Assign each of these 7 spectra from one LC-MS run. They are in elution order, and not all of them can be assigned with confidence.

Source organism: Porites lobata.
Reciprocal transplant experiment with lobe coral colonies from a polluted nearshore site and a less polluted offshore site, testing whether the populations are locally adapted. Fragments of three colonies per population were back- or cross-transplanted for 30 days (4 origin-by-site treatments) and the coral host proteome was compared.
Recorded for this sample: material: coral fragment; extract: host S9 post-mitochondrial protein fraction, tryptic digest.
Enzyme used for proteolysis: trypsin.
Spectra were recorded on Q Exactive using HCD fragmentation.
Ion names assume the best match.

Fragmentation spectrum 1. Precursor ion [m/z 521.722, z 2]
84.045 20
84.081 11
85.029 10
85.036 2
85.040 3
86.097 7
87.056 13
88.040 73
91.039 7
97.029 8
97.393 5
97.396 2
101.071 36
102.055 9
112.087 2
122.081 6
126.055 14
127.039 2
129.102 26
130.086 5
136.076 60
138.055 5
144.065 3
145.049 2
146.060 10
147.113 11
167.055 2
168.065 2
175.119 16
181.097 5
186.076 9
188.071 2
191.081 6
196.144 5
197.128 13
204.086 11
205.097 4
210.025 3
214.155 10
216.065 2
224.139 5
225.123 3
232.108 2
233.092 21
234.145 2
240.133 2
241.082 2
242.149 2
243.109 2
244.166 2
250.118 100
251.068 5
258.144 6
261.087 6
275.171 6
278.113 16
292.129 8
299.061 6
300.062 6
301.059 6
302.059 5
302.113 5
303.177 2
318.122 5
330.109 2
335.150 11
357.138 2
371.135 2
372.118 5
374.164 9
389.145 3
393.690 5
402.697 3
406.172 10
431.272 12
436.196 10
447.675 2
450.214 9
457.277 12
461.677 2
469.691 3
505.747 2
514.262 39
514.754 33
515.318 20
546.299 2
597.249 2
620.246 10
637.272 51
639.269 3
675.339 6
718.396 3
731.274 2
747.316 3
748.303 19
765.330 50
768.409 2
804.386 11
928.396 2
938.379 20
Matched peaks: y1 +R 175.119, y2 +C(+57.02) 335.150, y3 +T 436.196, y5 +NS 637.272, y6 +Q 765.330, y7 +Y 928.396, b2 +NY 278.113, b3 +Q 406.172, y2-NH3 318.122, y5-NH3 620.246, y6-H2O 747.316, y6-NH3 748.303, y6-H2O(2+) 374.164, b2-NH3 261.087, b3-NH3 389.145, a1 87.056, a2 250.118, imm(Q-NH3) 84.045, imm(Q) 101.071, imm(R-NH3) 112.087, imm(Y) 136.076
Candidate sequences:
* NYQNSTC(+57.02)R (confidence 0.99)

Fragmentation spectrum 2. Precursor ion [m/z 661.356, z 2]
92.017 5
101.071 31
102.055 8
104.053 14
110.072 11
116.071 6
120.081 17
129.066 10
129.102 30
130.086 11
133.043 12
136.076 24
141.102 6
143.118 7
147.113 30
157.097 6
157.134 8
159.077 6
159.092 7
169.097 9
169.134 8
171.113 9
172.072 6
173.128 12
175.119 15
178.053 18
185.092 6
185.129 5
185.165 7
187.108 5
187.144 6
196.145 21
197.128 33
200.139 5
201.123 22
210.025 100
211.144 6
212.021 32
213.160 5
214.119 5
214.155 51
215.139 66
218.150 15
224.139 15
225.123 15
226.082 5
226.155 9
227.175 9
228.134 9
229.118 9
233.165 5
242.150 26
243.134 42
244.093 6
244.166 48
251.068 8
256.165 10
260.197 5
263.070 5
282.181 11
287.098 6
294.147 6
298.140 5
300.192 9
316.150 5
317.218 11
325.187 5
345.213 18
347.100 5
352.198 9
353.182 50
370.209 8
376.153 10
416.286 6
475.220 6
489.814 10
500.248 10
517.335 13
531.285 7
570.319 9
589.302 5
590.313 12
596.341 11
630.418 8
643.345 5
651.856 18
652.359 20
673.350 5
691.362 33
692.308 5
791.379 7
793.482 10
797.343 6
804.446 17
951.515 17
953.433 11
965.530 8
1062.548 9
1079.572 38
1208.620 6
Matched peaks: y1 +K 147.113, y2 +P 244.166, y3 +T 345.213, y6 +SSA 590.313, y7 +T 691.362, y8 +I 804.446, y9 +F 951.515, y10 +Q 1079.572, b2 +QI 242.150, b3 +Q 370.209, y1-H2O 129.102, y1-NH3 130.086, y2-H2O 226.155, y7-H2O 673.350, y10-NH3 1062.548, y10-H2O(2+) 531.285, b2-H2O 224.139, b2-NH3 225.123, b3-H2O 352.198, b3-NH3 353.182, b4-NH3 500.248, a1 101.071, a2 214.155, prec-H2O(2+) 651.856, imm(F) 120.081, prec-H2O(2+)+i 652.359
Candidate sequences:
* QIQFITSSATPK as its M+1 isotope (confidence 0.90)
Source protein: Angiotensin-converting enzyme (PLOB_00012602, A0ABN8ND60)

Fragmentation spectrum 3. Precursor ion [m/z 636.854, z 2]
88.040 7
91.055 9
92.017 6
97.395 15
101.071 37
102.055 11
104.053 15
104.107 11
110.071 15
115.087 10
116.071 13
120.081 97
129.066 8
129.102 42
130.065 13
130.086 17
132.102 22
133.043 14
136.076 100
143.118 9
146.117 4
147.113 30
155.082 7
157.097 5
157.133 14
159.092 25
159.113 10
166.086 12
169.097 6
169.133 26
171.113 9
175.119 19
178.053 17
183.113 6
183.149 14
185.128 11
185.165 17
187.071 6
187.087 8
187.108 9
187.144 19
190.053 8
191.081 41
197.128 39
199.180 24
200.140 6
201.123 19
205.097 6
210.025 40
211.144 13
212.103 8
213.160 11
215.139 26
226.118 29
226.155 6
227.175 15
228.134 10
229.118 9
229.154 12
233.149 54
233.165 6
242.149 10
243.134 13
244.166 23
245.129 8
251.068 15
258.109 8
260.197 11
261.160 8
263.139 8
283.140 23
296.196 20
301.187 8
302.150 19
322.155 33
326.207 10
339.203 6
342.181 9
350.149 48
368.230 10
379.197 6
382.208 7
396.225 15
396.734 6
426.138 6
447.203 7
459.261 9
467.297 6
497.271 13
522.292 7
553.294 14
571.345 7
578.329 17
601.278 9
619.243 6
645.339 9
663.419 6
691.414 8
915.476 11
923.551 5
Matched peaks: y1 +L 132.102, y2 +T 233.149, y5 +PQI 571.345, y9 923.551, b2 +YW 350.149, b3 +P 447.203, b5 +VV 645.339, y2-H2O 215.139, a2 322.155, int(GPQ) 283.140, int(PVV) 296.196, int(PQI) 339.203, int(VGPQ) 382.208, int(GPQI) 396.225, int(PVVGPQ) 578.329, imm(Q) 101.071, imm(Y) 136.076, imm(W) 159.092
Candidate sequences:
* YWPVVGPQITL (confidence 0.75)

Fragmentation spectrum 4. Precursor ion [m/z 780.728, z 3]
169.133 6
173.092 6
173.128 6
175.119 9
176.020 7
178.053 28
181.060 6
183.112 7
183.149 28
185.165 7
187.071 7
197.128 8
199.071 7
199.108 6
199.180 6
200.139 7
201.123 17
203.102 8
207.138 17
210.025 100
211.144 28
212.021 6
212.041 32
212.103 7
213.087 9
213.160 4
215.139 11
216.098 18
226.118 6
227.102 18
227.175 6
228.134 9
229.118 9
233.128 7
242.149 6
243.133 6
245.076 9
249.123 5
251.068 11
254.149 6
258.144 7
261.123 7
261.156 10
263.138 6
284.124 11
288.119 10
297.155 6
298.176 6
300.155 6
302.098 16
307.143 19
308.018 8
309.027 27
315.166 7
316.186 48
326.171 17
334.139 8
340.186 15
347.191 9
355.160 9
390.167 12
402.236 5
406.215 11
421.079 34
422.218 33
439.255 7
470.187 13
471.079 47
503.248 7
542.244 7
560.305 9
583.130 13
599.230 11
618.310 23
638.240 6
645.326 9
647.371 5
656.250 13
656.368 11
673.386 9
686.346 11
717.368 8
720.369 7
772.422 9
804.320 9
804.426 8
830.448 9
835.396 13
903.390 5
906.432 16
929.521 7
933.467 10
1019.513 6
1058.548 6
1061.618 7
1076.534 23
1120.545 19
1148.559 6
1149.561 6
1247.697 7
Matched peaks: y2 +C(+57.02)K 307.143, y3 +V 406.215, y6 +NTV 720.369, y7 +D 835.396, y8 +A 906.432, y9 +L 1019.513, y10 +G 1076.534, b2 +TT 203.102, b3 +P 300.155
Candidate sequences:
* TTPYEIAASISQGLADNTVVC(+57.02)K as its M+2 isotope (confidence 0.90)
Source protein: threonine--tRNA ligase (PLOB_00036214, A0ABN8P617)

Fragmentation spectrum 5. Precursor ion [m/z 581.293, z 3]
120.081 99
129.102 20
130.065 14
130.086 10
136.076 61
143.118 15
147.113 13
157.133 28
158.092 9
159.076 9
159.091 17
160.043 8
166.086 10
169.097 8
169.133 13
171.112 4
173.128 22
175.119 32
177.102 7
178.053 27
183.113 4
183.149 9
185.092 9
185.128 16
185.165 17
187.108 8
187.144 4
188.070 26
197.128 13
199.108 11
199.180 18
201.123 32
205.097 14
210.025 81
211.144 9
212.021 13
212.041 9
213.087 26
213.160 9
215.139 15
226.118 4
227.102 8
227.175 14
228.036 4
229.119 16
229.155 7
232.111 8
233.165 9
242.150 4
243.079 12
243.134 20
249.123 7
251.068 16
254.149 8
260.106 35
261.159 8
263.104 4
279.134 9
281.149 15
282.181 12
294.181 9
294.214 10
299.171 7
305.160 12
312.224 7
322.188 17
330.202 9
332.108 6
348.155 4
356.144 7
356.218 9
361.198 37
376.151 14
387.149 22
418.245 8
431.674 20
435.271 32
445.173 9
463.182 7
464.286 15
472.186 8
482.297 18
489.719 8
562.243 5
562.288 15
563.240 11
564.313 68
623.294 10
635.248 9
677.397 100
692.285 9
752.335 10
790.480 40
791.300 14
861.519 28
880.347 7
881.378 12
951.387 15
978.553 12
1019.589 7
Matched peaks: y1 +R 175.119, y2 +F 322.188, y3 +L 435.271, y4 +E 564.313, y5 +L 677.397, y6 +I 790.480, y7 +A 861.519, y9 +SA 1019.589, b2 +VC(+57.02) 260.106, b4 +PD 472.186, b5 +Y 635.248, b8 +SSA 880.347, b9 +A 951.387, y1-NH3 158.092, y2-NH3 305.160, y3-NH3 418.245, b7-H2O 791.300, a2 232.111, int(ILE) 356.218, int(PDY) 376.151, int(PDYS) 463.182, imm(F) 120.081, imm(Y) 136.076
Candidate sequences:
* VC(+57.02)PDYSSAAILELFR as its M+1 isotope (confidence 0.99)
Source protein: acid phosphatase (PLOB_00014427, A0ABN8R7T8)

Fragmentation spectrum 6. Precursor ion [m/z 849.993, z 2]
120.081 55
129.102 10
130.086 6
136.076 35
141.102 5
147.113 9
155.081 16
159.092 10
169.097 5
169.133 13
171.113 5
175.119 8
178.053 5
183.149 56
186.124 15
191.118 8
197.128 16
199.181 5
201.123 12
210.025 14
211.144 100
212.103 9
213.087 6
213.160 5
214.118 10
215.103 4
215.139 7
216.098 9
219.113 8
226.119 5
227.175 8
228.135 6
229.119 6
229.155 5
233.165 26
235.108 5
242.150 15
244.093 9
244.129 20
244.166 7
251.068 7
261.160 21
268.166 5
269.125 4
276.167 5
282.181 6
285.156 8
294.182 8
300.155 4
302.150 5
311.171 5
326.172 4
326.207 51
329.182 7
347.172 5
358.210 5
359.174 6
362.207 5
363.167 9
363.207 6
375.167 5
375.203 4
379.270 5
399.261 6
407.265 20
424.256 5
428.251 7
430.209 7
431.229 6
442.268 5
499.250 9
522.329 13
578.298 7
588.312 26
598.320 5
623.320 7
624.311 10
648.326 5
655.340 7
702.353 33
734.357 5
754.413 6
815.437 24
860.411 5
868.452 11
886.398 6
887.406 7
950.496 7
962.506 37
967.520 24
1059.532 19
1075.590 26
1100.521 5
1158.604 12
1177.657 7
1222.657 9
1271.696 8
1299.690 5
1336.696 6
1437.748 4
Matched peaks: y2 +LP 229.155, y3 +P 326.207, y5 +PV 522.329, b2 +VD 215.103, b5 +VGQ 499.250, b6 +V 598.320, b7 +G 655.340, b8 +V 754.413, b9 +N 868.452, b10 +V 967.520, b12 +PI 1177.657, y2-H2O 211.144, y4-H2O 407.265, b10-NH3 950.496
Candidate sequences:
* VDVGQVGVNVPIPVPLP (confidence 0.90)
Source protein: methylmalonate-semialdehyde dehydrogenase (CoA acylating) (PLOB_00003751, A0ABN8Q993)

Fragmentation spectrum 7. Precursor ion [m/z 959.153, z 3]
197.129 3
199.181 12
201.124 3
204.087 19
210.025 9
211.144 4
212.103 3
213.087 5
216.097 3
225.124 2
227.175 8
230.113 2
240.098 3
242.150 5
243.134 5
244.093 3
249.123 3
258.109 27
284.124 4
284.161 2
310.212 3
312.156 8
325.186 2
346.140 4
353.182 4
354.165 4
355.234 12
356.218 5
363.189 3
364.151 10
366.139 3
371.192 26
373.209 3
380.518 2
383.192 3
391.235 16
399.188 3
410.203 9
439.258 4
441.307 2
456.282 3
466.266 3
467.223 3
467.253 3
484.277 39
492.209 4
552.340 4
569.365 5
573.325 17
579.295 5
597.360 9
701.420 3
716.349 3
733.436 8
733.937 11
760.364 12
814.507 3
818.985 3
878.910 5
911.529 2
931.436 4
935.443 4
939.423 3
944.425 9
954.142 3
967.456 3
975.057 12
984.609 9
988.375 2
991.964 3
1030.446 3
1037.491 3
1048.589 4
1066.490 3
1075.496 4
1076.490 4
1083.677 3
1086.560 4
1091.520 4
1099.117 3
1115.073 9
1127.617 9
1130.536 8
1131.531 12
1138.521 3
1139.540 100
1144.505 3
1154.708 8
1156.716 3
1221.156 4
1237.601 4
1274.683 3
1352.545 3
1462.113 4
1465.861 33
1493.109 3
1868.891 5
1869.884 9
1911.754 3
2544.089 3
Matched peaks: y3 +PFK 391.235, y5 +GM 579.295, y6 +H 716.349, y9 +ASY 1037.491, y11 +SI 1237.601, y16 1868.891, y17(2+) +N 991.964, y20(2+) +PPT 1139.540, b2 +LI 227.175, b3 +Q 355.234, b4 +E 484.277, b5 +L 597.360, y20-H2O(2+) 1130.536, b4-H2O 466.266, b4-NH3 467.253, a2 199.181, a4 456.282, a5 569.365, int(IQE-H2O) 353.182, int(IQE) 371.192, int(PPTN) 410.203, y16+i 1869.884
Candidate sequences:
* LIQELPPTNPNSFWSIASYHGMPFK as its M+1 isotope (confidence 0.90)
Source protein: Tyrosinase copper-binding domain-containing protein (PLOB_00027709, A0ABN8NRX3)